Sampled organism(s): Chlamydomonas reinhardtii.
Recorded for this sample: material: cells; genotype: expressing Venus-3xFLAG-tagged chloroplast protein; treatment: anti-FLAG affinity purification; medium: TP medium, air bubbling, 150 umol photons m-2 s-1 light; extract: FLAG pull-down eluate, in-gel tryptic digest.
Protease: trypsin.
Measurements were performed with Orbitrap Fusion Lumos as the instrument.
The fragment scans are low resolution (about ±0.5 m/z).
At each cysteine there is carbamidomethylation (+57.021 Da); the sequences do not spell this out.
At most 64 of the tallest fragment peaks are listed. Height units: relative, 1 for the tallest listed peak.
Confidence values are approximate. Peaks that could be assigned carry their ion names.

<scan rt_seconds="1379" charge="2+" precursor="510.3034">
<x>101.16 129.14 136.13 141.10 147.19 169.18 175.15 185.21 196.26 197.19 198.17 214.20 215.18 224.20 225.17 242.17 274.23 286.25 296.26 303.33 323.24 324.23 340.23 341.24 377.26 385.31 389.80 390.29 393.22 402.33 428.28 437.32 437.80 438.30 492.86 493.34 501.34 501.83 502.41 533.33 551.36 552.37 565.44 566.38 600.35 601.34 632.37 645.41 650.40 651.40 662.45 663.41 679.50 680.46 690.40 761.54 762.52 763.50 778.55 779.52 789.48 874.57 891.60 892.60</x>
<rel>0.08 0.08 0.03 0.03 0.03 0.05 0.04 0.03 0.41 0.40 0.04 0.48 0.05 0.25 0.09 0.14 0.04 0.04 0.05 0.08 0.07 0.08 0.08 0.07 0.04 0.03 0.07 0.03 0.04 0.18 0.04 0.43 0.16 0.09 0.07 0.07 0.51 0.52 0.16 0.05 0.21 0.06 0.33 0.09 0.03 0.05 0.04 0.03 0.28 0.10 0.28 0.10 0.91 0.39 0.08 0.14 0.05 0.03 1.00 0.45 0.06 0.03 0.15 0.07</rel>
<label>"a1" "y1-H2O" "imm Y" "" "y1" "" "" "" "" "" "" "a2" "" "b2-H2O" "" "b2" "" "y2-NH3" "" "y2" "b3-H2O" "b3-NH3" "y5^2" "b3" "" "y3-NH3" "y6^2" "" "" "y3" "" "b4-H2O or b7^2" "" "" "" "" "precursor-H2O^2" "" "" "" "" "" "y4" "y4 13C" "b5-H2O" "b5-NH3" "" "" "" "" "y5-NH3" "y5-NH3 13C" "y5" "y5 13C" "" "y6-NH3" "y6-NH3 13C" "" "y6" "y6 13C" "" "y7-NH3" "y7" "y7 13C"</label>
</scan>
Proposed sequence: QLVNYVRK (99%)
PTMs: none; Molecular formula: C46H78N14O12; Share of listed intensity explained: 67%; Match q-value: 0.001; Order not shown by the fragments: none